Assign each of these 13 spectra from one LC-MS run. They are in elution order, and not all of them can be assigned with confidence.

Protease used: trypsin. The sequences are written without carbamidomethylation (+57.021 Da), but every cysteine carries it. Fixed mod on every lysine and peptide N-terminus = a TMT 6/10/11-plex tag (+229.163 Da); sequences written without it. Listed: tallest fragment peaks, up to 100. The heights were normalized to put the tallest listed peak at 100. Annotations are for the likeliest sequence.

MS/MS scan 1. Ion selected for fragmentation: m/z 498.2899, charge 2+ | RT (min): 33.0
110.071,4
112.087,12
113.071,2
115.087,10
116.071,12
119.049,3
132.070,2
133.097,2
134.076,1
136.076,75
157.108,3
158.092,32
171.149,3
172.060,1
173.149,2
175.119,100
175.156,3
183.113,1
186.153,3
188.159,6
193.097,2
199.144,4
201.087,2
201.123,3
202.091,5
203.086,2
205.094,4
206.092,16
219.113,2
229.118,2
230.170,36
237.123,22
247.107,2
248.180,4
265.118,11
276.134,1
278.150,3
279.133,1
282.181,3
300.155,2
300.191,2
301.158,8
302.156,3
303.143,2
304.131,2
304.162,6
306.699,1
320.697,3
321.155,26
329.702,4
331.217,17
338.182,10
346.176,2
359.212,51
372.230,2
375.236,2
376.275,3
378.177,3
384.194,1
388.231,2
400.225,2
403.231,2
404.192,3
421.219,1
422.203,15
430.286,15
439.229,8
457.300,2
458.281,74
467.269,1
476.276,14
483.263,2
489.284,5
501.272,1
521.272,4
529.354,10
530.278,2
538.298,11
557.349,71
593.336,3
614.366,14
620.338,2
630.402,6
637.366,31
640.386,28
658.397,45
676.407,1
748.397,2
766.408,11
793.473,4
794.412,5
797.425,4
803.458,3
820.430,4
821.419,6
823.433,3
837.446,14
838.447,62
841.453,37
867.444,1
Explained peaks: nothing assigned
Peptide call: no peptide assigned

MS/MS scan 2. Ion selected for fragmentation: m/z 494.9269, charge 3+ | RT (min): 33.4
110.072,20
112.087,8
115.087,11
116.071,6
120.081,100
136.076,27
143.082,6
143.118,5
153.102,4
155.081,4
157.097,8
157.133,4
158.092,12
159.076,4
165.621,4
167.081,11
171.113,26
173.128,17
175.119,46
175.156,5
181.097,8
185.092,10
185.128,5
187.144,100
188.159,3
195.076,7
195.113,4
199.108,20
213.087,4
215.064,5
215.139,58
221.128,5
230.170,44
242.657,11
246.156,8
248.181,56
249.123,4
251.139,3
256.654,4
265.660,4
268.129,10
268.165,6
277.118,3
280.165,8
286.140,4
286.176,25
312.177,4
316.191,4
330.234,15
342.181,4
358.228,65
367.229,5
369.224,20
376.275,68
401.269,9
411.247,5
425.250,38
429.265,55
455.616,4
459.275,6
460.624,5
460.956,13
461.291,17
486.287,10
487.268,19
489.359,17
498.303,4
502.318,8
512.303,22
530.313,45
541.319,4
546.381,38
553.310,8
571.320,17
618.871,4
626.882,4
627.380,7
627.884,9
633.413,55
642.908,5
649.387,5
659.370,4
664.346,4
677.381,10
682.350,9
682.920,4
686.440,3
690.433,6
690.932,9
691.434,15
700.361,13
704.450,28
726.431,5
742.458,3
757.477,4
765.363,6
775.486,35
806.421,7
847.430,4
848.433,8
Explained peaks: nothing assigned
Peptide call: none found

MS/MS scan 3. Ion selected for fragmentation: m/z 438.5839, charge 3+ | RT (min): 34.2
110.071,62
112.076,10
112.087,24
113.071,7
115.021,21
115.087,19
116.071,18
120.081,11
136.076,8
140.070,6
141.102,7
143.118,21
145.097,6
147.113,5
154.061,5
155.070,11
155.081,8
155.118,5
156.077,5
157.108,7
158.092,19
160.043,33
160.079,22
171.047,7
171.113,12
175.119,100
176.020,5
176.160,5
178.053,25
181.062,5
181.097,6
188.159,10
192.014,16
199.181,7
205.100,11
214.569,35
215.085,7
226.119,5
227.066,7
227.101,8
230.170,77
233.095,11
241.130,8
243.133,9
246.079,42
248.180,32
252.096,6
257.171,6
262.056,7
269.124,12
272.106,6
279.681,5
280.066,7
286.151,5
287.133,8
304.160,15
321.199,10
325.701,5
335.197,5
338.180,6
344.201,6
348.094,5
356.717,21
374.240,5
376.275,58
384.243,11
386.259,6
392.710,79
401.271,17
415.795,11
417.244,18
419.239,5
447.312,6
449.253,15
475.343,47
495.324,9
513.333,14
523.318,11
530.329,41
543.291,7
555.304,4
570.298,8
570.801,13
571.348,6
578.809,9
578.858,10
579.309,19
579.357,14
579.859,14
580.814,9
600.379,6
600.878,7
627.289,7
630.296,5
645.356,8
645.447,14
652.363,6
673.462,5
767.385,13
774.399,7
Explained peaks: nothing assigned
Peptide call: no peptide assigned

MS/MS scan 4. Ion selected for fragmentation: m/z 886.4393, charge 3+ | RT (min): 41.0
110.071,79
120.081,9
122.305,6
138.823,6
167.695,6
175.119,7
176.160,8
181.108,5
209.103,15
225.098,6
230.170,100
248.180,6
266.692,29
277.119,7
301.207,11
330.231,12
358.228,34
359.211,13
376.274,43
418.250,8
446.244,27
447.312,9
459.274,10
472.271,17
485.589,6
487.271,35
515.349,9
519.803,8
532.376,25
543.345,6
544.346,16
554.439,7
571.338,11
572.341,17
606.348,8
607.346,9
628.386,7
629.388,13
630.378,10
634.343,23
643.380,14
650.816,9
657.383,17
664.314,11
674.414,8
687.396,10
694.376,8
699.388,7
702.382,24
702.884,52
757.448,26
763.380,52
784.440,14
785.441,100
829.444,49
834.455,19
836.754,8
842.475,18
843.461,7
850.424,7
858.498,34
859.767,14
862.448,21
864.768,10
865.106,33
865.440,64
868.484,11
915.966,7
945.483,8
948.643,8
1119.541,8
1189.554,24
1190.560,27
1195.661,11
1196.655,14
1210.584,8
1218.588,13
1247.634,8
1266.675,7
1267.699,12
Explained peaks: nothing assigned
Peptide call: no confident match

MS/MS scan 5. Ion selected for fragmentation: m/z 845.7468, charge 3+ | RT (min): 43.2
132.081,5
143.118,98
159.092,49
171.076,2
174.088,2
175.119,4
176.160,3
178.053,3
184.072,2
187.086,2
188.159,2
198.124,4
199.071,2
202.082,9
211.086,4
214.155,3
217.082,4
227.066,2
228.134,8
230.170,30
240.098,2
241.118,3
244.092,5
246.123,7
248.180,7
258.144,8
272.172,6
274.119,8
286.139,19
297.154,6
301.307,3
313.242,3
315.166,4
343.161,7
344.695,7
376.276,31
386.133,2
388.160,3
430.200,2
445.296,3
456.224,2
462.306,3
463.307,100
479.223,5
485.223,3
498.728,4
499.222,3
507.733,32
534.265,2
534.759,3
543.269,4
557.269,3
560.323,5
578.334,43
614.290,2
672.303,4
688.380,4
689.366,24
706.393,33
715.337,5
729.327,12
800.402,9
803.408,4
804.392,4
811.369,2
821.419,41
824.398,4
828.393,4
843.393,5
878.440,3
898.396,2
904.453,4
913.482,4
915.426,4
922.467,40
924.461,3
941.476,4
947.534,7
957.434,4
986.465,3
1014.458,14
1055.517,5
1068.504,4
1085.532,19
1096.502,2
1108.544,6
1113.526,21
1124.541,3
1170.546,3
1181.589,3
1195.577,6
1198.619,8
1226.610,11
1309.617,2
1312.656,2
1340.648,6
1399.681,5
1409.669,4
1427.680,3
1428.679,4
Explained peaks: nothing assigned
Peptide call: not identified

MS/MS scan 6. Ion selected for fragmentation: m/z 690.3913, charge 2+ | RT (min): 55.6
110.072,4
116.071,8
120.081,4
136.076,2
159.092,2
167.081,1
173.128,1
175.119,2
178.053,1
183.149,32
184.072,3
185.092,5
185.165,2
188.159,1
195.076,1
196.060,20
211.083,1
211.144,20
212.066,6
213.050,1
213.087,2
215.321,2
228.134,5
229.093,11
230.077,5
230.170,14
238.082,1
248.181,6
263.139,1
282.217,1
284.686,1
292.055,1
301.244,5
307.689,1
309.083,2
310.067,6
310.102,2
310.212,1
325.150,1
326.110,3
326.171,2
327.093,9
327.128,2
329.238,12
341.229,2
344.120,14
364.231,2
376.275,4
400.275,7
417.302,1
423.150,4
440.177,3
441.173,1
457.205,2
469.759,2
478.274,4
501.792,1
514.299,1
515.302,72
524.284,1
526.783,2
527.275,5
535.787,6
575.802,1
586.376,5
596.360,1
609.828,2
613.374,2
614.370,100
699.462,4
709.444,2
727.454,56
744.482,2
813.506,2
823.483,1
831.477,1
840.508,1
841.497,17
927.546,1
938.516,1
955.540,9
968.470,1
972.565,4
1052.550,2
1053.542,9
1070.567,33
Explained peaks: nothing assigned
Peptide call: unassigned

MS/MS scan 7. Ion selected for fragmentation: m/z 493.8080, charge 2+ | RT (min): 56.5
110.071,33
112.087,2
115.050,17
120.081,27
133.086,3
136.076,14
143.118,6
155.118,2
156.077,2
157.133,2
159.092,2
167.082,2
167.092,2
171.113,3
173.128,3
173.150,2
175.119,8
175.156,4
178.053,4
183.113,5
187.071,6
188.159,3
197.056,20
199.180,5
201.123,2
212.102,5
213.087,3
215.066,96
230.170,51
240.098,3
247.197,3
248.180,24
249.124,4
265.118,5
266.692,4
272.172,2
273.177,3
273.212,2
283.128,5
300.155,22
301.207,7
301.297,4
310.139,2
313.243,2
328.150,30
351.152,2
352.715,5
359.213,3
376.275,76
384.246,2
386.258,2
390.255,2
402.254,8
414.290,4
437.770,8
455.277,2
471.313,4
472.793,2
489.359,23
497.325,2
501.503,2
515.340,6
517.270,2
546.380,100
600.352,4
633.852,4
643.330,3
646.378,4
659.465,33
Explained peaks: nothing assigned
Peptide call: no reliable match

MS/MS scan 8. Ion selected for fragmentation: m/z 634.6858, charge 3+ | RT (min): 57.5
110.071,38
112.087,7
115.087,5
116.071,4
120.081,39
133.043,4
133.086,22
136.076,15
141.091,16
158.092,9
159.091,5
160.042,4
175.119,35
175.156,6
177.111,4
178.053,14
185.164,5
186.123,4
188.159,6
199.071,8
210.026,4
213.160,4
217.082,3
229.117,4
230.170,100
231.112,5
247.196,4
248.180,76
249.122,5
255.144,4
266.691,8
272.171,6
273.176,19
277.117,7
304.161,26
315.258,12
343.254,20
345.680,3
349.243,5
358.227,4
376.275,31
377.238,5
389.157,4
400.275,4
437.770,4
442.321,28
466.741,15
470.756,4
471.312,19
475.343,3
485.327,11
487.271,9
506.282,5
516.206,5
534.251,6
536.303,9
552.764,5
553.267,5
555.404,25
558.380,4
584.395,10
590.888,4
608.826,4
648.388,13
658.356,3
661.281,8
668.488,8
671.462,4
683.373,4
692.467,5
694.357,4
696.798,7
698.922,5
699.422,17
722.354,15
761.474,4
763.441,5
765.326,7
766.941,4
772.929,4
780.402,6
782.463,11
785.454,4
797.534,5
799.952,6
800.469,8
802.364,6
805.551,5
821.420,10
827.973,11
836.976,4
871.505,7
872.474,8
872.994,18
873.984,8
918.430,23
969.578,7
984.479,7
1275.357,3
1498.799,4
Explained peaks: nothing assigned
Peptide call: unidentified

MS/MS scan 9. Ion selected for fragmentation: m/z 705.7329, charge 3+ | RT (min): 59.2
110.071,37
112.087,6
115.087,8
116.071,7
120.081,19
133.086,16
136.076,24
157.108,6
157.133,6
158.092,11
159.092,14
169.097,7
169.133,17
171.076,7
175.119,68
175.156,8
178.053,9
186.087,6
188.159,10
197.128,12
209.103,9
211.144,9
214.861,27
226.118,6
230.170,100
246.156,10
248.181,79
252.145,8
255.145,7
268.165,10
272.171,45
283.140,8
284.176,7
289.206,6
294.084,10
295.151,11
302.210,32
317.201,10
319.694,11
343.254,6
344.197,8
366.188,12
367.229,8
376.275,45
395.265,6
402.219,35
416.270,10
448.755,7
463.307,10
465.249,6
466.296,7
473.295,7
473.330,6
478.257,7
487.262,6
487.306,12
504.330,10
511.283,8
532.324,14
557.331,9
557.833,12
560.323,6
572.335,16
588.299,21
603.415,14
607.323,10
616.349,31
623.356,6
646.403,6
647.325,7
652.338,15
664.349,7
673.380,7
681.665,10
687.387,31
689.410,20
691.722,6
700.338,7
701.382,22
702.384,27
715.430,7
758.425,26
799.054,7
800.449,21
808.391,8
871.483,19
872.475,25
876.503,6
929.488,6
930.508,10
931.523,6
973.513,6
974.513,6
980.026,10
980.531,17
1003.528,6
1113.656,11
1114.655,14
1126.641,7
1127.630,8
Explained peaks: [(112.087, "immonium R-NH3"), (159.092, "immonium W"), (230.170, "cleaved tag"), (302.210, "y3++"), (376.275, "y1"), (402.219, "b2"), (416.270, "y5++"), (557.331, "y8++"), (557.833, "y8++ 13C"), (588.299, "b3"), (603.415, "y3"), (701.382, "b4"), (800.449, "b5"), (871.483, "b6"), (1113.656, "y8"), (1114.655, "y8 13C")]
Peptide call: GDWLVAMPQGLDARK
Confidence in the match: highly likely, 90%
Not ruled out: -
Error: +2.7 ppm
Intensity explained: 27%
Likely co-fragmented peptide: SVAEAANTPVALVFGRER [z=3] - y1 175.119, b3 487.306, b4 616.349, y5 664.349, b5 687.387, b6 758.425, y7 876.503, b8 973.513

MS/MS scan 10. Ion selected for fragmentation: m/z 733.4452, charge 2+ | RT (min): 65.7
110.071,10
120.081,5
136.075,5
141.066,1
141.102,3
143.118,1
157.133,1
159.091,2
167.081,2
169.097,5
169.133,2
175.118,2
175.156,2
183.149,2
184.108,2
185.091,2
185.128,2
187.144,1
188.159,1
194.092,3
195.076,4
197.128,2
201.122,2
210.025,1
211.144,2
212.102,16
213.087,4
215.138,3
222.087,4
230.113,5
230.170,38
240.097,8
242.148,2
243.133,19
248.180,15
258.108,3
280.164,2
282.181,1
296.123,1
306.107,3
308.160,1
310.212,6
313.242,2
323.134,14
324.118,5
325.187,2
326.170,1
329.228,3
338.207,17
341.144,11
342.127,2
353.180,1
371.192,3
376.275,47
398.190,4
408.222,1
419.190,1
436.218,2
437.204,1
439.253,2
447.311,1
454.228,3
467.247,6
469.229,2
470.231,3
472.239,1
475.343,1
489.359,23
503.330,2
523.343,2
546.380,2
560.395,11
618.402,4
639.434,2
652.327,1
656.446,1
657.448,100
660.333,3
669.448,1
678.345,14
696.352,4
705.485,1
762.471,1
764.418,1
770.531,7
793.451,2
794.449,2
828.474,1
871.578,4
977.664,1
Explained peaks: nothing assigned
Peptide call: no confident match

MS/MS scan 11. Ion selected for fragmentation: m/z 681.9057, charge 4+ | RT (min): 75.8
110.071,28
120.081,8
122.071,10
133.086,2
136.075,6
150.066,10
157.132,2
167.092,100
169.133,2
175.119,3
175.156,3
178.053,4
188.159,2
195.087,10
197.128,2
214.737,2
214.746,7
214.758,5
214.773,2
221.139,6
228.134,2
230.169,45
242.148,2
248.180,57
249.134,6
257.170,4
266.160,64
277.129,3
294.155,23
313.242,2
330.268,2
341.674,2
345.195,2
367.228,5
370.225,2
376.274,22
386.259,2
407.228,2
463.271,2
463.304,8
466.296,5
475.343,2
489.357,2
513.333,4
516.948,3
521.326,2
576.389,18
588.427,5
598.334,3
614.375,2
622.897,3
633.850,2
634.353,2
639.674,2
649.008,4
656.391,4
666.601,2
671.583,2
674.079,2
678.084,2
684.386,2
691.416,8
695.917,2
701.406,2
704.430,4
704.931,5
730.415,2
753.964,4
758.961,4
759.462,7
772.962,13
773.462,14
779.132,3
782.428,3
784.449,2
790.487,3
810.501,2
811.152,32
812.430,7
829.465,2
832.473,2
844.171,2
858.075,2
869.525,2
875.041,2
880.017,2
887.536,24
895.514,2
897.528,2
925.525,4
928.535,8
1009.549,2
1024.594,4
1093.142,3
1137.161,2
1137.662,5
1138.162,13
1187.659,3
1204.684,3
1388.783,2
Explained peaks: nothing assigned
Peptide call: none found

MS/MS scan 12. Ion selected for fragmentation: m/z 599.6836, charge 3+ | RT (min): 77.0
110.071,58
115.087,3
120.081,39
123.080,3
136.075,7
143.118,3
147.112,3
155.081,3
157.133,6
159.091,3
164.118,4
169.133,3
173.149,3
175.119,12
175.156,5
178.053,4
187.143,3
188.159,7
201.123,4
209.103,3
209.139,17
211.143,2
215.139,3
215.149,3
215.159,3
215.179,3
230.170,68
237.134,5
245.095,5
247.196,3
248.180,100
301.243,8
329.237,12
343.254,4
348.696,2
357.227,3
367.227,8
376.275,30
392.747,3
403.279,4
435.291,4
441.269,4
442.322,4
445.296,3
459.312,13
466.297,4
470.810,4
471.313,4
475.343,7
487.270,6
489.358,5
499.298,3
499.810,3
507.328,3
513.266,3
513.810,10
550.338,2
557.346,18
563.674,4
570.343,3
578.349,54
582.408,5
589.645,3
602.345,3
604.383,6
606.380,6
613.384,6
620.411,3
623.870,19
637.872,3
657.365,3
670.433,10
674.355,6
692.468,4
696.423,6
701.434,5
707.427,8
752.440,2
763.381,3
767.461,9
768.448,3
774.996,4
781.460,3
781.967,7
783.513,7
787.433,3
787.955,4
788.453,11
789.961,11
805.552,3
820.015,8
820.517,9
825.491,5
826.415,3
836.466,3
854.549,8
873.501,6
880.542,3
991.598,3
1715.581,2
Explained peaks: [(120.081, "immonium F"), (230.170, "cleaved tag"), (301.243, "a1"), (329.237, "b1"), (357.227, "b4++"), (376.275, "y1"), (392.747, "b5++"), (459.312, "y2-CH4SO"), (513.810, "b7++"), (578.349, "parent-CH4SO+++"), (606.380, "y3-CH4SO"), (637.872, "b9++"), (696.423, "b4-NH3"), (707.427, "y4-CH4SO"), (767.461, "b5-NH3"), (836.466, "y5-CH4SO"), (880.542, "b6-NH3")]
Peptide call: VVREALETFM[+15.9949]K
Confidence in the match: less likely, 30%
Not ruled out: VVREAIETFM[+15.9949]K, less likely, 30%
The sequence fits with Ile and with Leu.

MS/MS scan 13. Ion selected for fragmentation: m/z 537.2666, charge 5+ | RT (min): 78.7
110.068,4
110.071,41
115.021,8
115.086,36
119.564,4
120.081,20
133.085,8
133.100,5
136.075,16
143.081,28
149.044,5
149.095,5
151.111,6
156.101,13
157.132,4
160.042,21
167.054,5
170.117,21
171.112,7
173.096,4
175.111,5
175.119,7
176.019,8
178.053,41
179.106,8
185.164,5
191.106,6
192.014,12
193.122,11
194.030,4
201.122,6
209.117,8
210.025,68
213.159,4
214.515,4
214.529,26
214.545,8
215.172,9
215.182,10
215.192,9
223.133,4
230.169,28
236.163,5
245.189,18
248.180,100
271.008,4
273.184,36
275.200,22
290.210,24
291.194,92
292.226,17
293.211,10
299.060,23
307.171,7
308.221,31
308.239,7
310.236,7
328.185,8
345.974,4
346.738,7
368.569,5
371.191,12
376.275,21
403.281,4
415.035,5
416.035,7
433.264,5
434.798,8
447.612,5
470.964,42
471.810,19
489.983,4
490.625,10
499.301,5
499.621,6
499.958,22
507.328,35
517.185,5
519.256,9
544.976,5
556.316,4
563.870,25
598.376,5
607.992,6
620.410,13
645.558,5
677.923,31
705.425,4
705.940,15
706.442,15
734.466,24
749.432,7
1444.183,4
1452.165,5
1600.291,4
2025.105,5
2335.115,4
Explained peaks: nothing assigned
Peptide call: unidentified